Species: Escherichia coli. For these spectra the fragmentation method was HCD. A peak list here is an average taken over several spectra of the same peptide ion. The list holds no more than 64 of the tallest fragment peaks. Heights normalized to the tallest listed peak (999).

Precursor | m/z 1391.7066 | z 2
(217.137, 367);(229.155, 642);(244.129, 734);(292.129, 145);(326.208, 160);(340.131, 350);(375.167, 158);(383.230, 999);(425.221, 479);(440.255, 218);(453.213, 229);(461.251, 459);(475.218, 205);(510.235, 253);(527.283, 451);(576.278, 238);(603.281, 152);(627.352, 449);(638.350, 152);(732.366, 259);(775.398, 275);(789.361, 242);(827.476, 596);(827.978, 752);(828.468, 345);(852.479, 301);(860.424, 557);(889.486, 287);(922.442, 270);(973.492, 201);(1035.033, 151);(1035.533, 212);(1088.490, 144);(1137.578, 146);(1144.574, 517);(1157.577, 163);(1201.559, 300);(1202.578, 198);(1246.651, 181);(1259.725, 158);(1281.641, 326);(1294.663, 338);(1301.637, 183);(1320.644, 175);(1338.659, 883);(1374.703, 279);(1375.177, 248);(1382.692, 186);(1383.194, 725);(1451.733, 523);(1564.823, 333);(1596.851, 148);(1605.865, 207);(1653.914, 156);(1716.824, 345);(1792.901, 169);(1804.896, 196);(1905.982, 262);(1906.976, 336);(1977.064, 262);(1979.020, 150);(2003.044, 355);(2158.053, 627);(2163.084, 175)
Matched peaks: 461.251 y_3 +WQK, 576.278 y_4 +D, 732.366 y_6 +GV, 860.424 y_8 +GA, 973.492 y_9 +I, 1144.574 y_11 +GN, 1281.641 y_12 +H, 1338.659 y_13 +G, 1451.733 y_14 +I, 1564.823 y_15 +I, 1905.982 y_18 +NNI, 1977.064 y_19 +A, 2163.084 y_20 +W, 292.129 b_2 +QY, 1320.644 y_13-H2O, 1137.578 y_21-NH3++, 375.167 b_3-H2O, 475.218 b_4-NH3, 603.281 b_5-NH3, 789.361 b_6-NH3, 1088.490 b_9-NH3, 1201.559 b_10-NH3, 1792.901 b_16-NH3, 1382.692 parent-H2O++, 1383.194 parent-NH3++, 1202.578 b_10-NH3 M+1, 1906.976 y_18 M+1
First choice: QYTVQWANNIIIGHGNIGAGVDWQK (very strong, 99%)
Modified residues: none
Molecular formula: C126H188N36O36
Calculated mass: 2781.3987 Da
Intensity explained: 40%
Backbone bonds with an ion: 14 of 24
Order not shown by the fragments: Q1-Y2, T3-Q5, N8-I10, G15-N16, G18-A19, G20-V21, W23-K25